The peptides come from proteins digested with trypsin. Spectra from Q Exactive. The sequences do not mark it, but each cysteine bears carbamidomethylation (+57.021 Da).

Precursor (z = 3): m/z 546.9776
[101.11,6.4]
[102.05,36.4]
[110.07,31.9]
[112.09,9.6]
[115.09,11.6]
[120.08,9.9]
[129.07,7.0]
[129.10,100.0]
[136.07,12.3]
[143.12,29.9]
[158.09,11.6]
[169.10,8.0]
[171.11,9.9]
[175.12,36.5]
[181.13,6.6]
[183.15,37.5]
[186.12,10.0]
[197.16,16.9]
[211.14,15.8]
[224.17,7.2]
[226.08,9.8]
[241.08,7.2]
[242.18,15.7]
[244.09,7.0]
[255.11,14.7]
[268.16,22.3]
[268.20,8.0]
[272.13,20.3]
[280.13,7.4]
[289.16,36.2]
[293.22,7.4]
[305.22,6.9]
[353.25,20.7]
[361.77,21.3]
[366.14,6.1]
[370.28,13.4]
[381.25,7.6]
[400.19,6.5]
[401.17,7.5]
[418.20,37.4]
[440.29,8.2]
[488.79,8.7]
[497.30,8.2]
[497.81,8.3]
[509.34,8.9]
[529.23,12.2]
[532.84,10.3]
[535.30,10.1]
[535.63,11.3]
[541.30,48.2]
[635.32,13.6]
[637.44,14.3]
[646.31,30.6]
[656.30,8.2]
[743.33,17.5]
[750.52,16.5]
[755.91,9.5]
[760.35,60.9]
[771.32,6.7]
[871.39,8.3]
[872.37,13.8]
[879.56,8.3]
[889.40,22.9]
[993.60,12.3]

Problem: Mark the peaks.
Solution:
- y1 +R, 175.12
- y2 +N, 289.16
- y3 +E, 418.20
- y5 +VE, 646.31
- y6 +N, 760.35
- y7 +E, 889.40
- y11²⁺, 635.32
- y13²⁺ +LK, 755.91
- b2 +KL, 242.18
- b3 +K, 370.28
- b6 +PIG, 637.44
- b7 +L, 750.52
- b8 +E, 879.56
- b8²⁺, 440.29
- b9 +N, 993.60
- b9²⁺, 497.30
- y1-NH3, 158.09
- y2-NH3, 272.13
- y3-H2O, 400.19
- y3-NH3, 401.17
- y4-H2O, 529.23
- y6-NH3, 743.33
- y7-H2O, 871.39
- y7-NH3, 872.37
- b2-H2O, 224.17
- b3-NH3, 353.25
- b9-NH3²⁺, 488.79
- a1, 101.11
- parent-NH3³⁺, 541.30
- internal-IG-CO, 143.12
- internal-IG, 171.11
- internal-PI-CO, 183.15
- internal-PI, 211.14
- internal-EN-H2O, 226.08
- internal-EN, 244.09
- internal-PIG, 268.16
- internal-PIGL, 381.25
- immonium E, 102.05
- immonium R-NH3, 112.09
- b9²⁺+i, 497.81

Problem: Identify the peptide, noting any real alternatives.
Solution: KLKPIGLENVEENR (99%)

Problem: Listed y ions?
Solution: y1, y2, y3, y5, y6, y7, y11 and y13.

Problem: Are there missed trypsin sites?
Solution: 1, after K1.

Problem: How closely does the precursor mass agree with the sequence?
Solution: Theory gives m/z 546.9773; the error is then +0.5 ppm.